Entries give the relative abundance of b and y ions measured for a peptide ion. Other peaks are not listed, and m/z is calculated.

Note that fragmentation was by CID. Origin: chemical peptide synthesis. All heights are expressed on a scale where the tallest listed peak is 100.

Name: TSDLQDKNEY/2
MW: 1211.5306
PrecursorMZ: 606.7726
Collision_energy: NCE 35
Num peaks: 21
182.081 10 y1
189.087 2 b2
304.114 7 b3
311.124 3 y2
398.677 2 y6++
417.198 8 b4
425.167 4 y3
451.714 5 b8++
512.733 3 y8++
516.236 100 b9++
545.257 10 b5
553.262 6 y4
556.249 2 y9++
660.284 6 b6
668.289 13 y5
788.378 6 b7
796.347 14 y6
902.421 11 b8
909.431 4 y7
1024.458 8 y8
1031.464 38 b9

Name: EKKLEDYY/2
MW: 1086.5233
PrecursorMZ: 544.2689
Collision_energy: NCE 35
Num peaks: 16
182.081 38 y1
258.145 2 b2
345.145 100 y2
372.200 1 b6++
386.240 3 b3
453.732 32 b7++
460.171 5 y3
479.748 44 y7++
499.324 9 b4
589.214 3 y4
628.366 14 b5
702.298 4 y5
743.393 46 b6
830.393 26 y6
906.457 24 b7
958.488 2 y7

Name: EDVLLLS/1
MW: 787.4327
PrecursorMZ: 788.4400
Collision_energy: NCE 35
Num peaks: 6
344.145 2 b3
445.302 1 y4
457.229 5 b4
544.370 1 y5
570.313 34 b5
683.397 100 b6